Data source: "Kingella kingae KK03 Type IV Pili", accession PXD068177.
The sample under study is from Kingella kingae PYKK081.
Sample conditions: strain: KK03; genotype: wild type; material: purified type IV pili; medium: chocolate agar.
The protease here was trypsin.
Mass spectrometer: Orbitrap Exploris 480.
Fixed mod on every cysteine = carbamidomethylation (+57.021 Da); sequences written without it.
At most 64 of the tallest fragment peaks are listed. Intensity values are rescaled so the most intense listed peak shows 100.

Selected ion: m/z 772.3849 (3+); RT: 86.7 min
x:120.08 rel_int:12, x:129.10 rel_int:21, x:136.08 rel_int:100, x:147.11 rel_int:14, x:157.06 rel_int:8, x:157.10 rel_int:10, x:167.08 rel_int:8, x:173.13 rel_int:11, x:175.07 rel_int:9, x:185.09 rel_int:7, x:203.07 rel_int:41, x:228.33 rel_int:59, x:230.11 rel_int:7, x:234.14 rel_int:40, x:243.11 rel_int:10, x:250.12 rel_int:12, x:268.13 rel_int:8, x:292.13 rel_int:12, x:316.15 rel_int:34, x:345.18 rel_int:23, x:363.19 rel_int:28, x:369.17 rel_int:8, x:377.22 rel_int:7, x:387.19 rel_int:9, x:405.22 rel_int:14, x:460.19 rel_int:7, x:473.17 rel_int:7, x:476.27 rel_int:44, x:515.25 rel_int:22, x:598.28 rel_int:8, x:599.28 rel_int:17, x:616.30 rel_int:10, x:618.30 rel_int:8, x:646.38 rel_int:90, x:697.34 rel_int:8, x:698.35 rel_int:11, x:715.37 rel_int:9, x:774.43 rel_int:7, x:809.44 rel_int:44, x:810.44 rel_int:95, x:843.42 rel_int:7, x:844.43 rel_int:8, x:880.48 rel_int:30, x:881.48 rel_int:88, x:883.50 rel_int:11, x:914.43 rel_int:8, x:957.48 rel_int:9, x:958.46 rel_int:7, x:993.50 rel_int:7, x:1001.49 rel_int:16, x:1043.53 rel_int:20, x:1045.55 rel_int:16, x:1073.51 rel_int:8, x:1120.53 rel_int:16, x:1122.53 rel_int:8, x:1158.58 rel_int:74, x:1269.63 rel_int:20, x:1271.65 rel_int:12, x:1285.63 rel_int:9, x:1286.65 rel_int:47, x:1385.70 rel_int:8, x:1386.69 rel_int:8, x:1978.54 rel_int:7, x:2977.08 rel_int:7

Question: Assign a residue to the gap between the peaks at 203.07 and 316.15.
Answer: Gap: 113.08 | Match: leucine or isoleucine (L/I) | Residue mass: 113.08

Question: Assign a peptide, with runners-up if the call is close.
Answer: SDLPSTTQTVQNYAYGIIESK - 0.98

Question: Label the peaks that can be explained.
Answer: 147.11 [y1], 234.14 [y2], 363.19 [y3], 476.27 [y4], 646.38 [y6], 809.44 [y7], 405.22 [y7(2+)], 880.48 [y8], 1285.63 [y11], 203.07 [b2], 316.15 [b3], 129.10 [y1-18], 345.18 [y3-18], 175.07 [a2], 157.10 [PS-28 internal], 167.08 [PS-18 internal], 185.09 [PS internal], 230.11 [TQ internal], 243.11 [QN internal], 292.13 [AYG internal], 387.19 [PSTT internal], 515.25 [PSTTQ internal], 136.08 [Imm-Y]

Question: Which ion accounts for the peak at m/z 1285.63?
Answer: The signal at m/z 1285.63 is annotated y11: the last 11 residues (QNYAYGIIESK), charge 1+.

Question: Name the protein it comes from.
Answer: PilC2 (pilC2, B6SE68), residues 1293 to 1313.

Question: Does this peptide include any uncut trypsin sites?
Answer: Missed sites: 0.